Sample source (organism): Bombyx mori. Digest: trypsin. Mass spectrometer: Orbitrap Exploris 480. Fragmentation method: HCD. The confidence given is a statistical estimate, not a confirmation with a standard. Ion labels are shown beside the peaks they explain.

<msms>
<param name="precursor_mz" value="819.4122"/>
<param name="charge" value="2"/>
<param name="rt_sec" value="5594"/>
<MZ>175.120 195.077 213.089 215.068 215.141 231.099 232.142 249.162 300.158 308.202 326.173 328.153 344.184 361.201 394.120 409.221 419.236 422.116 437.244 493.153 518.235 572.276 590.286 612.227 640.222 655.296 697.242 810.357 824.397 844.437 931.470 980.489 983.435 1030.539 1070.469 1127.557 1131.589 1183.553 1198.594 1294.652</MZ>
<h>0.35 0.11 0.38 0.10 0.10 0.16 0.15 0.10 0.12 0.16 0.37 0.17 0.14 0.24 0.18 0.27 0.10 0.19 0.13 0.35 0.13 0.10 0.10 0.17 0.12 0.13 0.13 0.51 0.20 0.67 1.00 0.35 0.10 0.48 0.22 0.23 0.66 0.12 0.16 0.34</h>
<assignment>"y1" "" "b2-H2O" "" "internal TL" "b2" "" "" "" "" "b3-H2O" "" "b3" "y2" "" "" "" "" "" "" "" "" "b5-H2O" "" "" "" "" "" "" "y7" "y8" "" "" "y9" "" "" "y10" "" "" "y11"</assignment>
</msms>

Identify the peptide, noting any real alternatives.
1. ETLYTVSPVASEWR (prob. 90%)

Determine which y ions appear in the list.
y1, y2, y7, y8, y9, y10 and y11.

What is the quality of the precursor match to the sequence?
Calculation gives m/z 819.4121, hence an error of +0.1 ppm.